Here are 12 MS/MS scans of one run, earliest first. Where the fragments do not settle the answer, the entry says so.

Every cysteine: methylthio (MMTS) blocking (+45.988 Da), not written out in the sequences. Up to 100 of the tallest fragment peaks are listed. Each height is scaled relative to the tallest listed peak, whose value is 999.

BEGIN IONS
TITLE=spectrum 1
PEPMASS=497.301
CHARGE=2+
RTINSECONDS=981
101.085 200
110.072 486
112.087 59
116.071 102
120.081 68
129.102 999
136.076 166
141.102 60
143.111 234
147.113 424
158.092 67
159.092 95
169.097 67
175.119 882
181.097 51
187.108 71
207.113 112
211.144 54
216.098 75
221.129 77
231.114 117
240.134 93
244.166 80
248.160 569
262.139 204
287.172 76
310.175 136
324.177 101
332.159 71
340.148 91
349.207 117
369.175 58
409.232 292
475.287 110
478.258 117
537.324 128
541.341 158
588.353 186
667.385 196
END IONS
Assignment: unidentified

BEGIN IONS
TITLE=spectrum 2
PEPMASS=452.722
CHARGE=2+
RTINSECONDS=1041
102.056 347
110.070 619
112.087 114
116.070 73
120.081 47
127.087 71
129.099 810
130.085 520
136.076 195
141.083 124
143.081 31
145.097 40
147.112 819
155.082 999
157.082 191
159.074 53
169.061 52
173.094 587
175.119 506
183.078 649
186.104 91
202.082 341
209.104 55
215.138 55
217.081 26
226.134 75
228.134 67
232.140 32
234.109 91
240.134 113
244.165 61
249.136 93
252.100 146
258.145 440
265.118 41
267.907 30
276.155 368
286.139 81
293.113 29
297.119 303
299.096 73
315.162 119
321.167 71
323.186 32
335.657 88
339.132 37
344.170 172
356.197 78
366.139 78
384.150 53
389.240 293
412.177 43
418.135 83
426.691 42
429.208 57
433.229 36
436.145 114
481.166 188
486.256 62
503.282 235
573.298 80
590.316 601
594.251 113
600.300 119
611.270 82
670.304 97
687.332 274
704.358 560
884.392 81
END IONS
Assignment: EANSNLEK (prob. 98%)
Modified residues: none; Elemental formula: C36H61N11O16; Theoretical neutral mass: 903.4298 Da
Identified fragments:
| m/z | ion |
|---|---|
| 102.056 | a1 |
| 130.085 | y1-17 |
| 147.112 | y1 |
| 173.094 | a2 |
| 183.078 | b2-18 |
| 202.082 | internal-NS |
| 228.134 | internal-NL |
| 258.145 | y2-18 |
| 276.155 | y2 |
| 297.119 | b3-18 |
| 344.170 | y6-17^2 |
| 384.150 | b4-18 |
| 389.240 | y3 |
| 429.208 | internal-NSNL |
| 486.256 | y4-17 |
| 503.282 | y4 |
| 590.316 | y5 |
| 687.332 | y6-17 |
| 704.358 | y6 |

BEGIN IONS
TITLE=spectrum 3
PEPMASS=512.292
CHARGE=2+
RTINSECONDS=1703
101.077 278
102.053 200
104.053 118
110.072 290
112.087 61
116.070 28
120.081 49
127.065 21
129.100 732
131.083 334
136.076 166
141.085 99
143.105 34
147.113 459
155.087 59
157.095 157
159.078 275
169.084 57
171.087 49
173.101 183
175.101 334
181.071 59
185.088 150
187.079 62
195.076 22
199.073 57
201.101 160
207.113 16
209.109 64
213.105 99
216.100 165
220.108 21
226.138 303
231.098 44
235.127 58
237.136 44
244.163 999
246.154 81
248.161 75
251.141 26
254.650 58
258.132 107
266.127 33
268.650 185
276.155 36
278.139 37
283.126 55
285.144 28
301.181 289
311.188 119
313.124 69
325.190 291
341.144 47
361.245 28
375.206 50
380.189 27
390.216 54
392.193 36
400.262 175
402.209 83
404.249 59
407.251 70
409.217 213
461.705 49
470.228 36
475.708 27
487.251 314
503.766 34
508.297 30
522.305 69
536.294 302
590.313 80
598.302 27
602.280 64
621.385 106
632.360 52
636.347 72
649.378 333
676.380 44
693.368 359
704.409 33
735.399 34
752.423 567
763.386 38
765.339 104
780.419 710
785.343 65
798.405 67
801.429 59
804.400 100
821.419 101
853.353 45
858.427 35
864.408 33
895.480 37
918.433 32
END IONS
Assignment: RIHELMPK (prob. 55%); else other (prob. 45%)
Identified fragments:
| m/z | ion |
|---|---|
| 104.053 | imm. M |
| 110.072 | imm. H |
| 112.087 | imm. R-17 |
| 147.113 | y1 |
| 244.163 | y2 |
| 268.650 | b4^2 |
| 325.190 | b5^2 |
| 375.206 | y3 |
| 407.251 | b3 |
| 508.297 | a4 |
| 536.294 | b4 |
| 621.385 | a5 |
| 649.378 | b5 |
| 752.423 | a6 |
| 763.386 | b6-17 |
| 780.419 | b6 |

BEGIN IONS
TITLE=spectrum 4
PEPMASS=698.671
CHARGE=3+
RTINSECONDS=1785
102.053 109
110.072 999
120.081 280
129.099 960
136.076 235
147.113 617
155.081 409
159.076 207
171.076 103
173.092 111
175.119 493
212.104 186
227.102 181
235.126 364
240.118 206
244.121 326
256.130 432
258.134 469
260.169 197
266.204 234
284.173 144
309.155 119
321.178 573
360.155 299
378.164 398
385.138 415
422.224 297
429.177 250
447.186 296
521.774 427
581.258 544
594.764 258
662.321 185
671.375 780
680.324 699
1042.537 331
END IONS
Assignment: no peptide assigned

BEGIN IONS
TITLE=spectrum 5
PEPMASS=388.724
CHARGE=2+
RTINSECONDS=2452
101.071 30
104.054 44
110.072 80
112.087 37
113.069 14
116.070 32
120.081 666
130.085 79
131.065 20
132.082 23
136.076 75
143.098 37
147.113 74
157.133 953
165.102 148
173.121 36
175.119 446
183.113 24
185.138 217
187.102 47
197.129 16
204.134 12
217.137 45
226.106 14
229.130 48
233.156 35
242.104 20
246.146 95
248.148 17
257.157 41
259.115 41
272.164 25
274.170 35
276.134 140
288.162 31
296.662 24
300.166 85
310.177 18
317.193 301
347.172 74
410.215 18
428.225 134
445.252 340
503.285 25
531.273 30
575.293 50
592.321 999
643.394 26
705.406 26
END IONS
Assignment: AIFQAAR (prob. 90%)
Modified residues: none; Elemental formula: C35H57N11O9; Theoretical neutral mass: 775.4341 Da
Identified fragments:
| m/z | ion |
|---|---|
| 101.071 | imm. Q |
| 112.087 | imm. R-17 |
| 120.081 | imm. F |
| 157.133 | a2 |
| 175.119 | y1 |
| 229.130 | y2-17 |
| 276.134 | internal-FQ |
| 296.662 | y5^2 |
| 300.166 | y3-17 |
| 317.193 | y3 |
| 347.172 | internal-FQA |
| 428.225 | y4-17 |
| 445.252 | y4 |
| 575.293 | y5-17 |
| 592.321 | y5 |
| 705.406 | y6 |

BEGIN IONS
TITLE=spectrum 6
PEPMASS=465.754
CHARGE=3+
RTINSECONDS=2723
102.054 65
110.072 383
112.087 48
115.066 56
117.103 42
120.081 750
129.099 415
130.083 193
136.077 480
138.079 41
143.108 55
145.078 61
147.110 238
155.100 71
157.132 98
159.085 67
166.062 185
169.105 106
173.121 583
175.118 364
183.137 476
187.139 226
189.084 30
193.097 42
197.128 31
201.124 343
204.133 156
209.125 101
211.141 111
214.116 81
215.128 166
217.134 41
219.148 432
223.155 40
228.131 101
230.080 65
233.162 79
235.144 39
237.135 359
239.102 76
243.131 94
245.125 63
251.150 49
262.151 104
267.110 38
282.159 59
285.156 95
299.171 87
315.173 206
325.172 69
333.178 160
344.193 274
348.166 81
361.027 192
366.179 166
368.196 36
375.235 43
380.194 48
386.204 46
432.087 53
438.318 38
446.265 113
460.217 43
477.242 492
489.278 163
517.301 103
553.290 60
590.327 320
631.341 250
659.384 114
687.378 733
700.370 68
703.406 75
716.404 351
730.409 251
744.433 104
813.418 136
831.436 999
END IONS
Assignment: unassigned

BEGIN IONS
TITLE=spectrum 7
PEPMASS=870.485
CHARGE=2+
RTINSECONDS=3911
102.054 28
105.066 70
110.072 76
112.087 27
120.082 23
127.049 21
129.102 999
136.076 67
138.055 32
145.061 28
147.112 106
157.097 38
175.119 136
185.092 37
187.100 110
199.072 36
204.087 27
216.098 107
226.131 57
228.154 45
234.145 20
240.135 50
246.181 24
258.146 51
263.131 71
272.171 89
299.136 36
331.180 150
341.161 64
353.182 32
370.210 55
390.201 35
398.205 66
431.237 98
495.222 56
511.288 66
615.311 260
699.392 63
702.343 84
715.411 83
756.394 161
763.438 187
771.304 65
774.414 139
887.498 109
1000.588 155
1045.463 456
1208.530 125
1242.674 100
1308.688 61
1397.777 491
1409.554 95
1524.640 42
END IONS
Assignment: DVKPSNVLINTQGQVK (prob. 90%)
Modified residues: none; Elemental formula: C75H130N22O25; Theoretical neutral mass: 1738.9577 Da
Identified fragments:
| m/z | ion |
|---|---|
| 129.102 | y1-18 |
| 147.112 | y1 |
| 246.181 | y2 |
| 299.136 | internal-PSN |
| 398.205 | internal-PSNV |
| 511.288 | internal-PSNVL |
| 699.392 | y13^2 |
| 756.394 | y7-18 |
| 763.438 | y14^2 |
| 774.414 | y7 |
| 887.498 | y8 |
| 1000.588 | y9 |
| 1397.777 | y13 |

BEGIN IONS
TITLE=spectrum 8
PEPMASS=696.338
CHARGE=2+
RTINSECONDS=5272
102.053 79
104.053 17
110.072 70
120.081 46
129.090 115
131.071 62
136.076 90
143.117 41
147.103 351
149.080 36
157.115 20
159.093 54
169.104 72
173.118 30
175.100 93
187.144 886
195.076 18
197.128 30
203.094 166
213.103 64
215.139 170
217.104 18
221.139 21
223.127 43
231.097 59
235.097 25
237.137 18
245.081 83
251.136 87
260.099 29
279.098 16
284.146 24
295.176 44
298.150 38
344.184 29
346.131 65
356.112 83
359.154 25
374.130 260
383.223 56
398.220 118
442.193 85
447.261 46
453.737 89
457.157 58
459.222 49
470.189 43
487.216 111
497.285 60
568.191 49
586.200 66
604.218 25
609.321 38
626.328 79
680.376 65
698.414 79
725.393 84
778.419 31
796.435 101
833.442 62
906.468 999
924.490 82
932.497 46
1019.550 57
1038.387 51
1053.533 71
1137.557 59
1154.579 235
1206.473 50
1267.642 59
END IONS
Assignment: no confident match
Several fragments fit a peptide of similar m/z: DSGNIPEAIASYR, charge 2, m/z 696.84; its peaks: b4 374.130, b5 487.216, y6 680.376, y8 906.468, y9 1019.550

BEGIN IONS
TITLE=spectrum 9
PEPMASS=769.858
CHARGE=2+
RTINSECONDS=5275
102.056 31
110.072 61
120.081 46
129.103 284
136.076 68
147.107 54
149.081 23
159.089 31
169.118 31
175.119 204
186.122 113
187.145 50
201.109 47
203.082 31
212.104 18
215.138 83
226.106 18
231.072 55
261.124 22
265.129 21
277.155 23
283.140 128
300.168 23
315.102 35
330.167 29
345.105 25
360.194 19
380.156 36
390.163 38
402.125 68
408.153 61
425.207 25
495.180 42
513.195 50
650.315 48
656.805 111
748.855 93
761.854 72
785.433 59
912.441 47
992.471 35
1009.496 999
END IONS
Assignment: DDNGKPYVLNCVR (prob. 95%)
Modified residues: only the fixed ones; Elemental formula: C64H103N19O21S2; Theoretical neutral mass: 1537.7017 Da
Identified fragments:
| m/z | ion |
|---|---|
| 136.076 | imm. Y |
| 175.119 | y1 |
| 186.122 | internal-GK |
| 261.124 | internal-PY |
| 300.168 | internal-NGK |
| 345.105 | b3 |
| 360.194 | internal-PYV |
| 402.125 | b4 |
| 513.195 | b5-17 |
| 650.315 | y5 |
| 912.441 | y7 |
| 992.471 | y8-17 |
| 1009.496 | y8 |

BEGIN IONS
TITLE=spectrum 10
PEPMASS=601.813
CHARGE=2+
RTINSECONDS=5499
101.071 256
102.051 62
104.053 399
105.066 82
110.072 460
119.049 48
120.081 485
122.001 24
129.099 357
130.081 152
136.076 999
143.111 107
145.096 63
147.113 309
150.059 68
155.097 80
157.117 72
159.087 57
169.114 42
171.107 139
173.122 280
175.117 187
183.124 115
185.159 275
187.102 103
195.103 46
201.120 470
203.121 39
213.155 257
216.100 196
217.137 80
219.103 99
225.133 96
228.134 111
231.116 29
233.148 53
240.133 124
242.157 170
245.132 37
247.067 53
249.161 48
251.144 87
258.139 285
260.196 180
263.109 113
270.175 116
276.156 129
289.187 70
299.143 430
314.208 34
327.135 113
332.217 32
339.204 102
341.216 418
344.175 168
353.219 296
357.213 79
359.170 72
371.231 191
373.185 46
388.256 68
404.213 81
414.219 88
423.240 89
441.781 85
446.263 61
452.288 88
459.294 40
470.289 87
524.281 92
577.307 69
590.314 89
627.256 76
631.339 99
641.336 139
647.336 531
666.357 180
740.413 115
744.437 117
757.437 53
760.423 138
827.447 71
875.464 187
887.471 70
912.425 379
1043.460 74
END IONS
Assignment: none found

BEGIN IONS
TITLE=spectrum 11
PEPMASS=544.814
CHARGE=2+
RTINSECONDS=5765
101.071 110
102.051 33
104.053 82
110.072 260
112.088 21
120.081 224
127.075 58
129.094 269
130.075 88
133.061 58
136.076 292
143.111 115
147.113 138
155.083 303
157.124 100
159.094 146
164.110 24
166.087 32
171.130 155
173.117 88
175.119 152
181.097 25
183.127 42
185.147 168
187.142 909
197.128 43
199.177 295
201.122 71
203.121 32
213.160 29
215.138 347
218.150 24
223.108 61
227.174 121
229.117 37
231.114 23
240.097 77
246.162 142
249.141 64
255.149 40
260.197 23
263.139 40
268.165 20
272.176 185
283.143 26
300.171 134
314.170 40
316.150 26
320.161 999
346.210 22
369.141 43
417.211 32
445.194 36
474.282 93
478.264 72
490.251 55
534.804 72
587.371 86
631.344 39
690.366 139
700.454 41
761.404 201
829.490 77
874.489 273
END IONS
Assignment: TLLASLDEVK (prob. 85%); else other (prob. 15%)
Modified residues: none; Elemental formula: C48H85N11O17; Theoretical neutral mass: 1087.6125 Da
Identified fragments:
| m/z | ion |
|---|---|
| 147.113 | y1 |
| 187.142 | a2 |
| 197.128 | b2-18 |
| 215.138 | b2 |
| 316.150 | internal-SLD |
| 445.194 | internal-SLDE |
| 490.251 | y4 |
| 690.366 | y6 |
| 761.404 | y7 |
| 874.489 | y8 |

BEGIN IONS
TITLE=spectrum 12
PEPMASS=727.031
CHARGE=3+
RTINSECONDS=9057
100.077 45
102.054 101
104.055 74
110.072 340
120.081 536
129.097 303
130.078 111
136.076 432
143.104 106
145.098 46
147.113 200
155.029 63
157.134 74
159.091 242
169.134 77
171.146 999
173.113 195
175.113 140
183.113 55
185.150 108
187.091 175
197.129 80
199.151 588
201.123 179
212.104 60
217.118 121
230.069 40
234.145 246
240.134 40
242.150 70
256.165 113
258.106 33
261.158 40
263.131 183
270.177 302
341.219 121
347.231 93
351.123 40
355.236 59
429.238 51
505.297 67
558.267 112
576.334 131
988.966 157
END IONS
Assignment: unassigned

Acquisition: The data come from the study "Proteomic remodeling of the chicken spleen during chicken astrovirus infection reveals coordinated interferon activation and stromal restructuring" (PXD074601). Species of origin: Gallus gallus. Sample conditions: strain: specific-pathogen-free White Leghorn; material: spleen; time: 4 days post-infection. The digest was prepared with trypsin. Spectra were acquired on Q Exactive.